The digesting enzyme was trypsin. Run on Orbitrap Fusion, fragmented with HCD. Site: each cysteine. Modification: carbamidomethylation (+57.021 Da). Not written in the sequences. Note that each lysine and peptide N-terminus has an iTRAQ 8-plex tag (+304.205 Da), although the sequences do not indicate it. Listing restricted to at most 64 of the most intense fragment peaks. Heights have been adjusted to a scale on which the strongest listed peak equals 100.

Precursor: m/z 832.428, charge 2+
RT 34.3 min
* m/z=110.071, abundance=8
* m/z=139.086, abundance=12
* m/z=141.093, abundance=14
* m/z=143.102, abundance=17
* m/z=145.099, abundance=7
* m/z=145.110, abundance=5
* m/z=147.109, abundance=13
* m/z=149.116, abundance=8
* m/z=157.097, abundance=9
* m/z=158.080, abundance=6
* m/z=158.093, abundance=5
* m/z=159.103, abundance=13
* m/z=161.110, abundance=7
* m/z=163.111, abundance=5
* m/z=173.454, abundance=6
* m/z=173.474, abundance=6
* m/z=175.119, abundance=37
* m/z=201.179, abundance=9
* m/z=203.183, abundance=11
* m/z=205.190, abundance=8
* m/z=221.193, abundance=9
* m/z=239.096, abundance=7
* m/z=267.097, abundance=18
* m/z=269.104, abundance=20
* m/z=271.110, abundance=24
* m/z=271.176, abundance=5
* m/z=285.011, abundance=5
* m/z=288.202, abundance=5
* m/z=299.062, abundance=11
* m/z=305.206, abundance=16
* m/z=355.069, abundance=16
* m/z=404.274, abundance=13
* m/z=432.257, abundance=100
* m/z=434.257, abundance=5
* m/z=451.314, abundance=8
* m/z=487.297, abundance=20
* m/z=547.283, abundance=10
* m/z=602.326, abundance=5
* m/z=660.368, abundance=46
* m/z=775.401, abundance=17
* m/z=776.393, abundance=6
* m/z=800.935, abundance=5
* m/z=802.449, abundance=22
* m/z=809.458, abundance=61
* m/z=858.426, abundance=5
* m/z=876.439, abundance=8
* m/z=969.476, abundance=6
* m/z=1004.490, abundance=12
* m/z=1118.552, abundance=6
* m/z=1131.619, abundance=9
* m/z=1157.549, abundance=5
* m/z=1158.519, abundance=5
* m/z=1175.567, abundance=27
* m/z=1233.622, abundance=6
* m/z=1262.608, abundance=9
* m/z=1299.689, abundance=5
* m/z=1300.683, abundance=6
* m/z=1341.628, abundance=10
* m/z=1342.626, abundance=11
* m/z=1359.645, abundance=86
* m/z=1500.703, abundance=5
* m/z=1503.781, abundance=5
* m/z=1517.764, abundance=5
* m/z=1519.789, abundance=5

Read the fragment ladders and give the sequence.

The precursor's neutral mass is 1662.841 Da, given m/z 832.428 and charge 2+.

The y series goes from the C-terminus, and its starting value is water plus a proton (19.018):
y1 175.119: +156.101 = R
y2 288.202: +113.083 = L/I
y4 432.257: +144.055 = a gap that may be G + S (this step gives no order)
y5 547.283: +115.026 = D
y7 775.401: +228.118 = a gap that may be D + L/I, or E + V (this step gives no order)
y8 876.439: +101.038 = T
y10 1118.552: +242.113 = a gap that may be E + L/I, or N + Q (this step gives no order)
y11 1175.567: +57.015 = G
y12 1262.608: +87.041 = S
Delta (MH+ - last y): 401.24 = P with the terminal +304.21

Reading the b ions from the N-terminus, with a proton (1.007) as the start:
b 660.368: +659.361 = a stretch of undetermined residues
b 1004.490: +344.122 = a stretch of undetermined residues

Joining the ladders at b 660.368 and y 1118.552: 114.06 = N
Joining the ladders at b 660.368 and y 876.439: 128.05 = Q
Joining the ladders at b 1004.490 and y 775.401: 115.03 = D
Joining the ladders at b 1004.490 and y 547.283: 113.08 = L/I

That gives PSGNQTDLD<144.055>LR; these steps do not settle the rest. L is written for L/I.

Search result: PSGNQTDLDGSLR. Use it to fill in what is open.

144.055: GS, 144.053 by calculation
Total: 1662.848 Da calculated, 1662.841 Da from the precursor.

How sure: confident
Fragment ions: 175.119 (y1) | 288.202 (y2) | 432.257 (y4) | 547.283 (y5) | 775.401 (y7) | 876.439 (y8) | 1118.552 (y10) | 1175.567 (y11) | 1262.608 (y12) | 660.368 (b4) | 1004.490 (b7) | 158.093 (y1-NH3) | 271.176 (y2-NH3) | 858.426 (y8-H2O) | 1157.549 (y11-H2O) | 1158.519 (y11-NH3) | 1359.645 (b11-NH3)